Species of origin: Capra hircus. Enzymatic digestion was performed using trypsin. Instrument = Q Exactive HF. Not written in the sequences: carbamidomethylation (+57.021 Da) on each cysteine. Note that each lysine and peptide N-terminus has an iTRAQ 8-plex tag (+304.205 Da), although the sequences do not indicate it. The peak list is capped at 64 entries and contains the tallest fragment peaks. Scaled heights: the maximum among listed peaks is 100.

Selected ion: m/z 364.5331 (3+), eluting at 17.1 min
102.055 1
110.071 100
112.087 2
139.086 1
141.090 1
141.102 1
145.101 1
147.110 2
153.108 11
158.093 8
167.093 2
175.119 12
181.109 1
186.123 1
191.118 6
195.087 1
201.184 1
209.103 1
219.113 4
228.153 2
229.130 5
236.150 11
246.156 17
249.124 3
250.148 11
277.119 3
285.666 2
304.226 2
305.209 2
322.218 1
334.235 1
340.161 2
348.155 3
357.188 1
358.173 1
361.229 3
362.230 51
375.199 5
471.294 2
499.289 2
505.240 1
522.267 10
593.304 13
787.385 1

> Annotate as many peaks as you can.
175.119 (y1) | 246.156 (y2) | 375.199 (y3) | 522.267 (y4) | 593.304 (y5) | 362.230 (b1) | 499.289 (b2) | 250.148 (b2^2+) | 285.666 (b3^2+) | 158.093 (y1-17) | 229.130 (y2-17) | 357.188 (y3-18) | 358.173 (y3-17) | 505.240 (y4-17) | 334.235 (a1) | 471.294 (a2) | 181.109 (int. HA-28) | 191.118 (int. AF-28) | 209.103 (int. HA) | 219.113 (int. AF) | 249.124 (int. FE-28) | 277.119 (int. FE) | 348.155 (int. AFE) | 102.055 (E immonium) | 110.071 (H immonium) | 112.087 (R-17 immonium)

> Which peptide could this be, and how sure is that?
  GHAFEAR	firm, 99%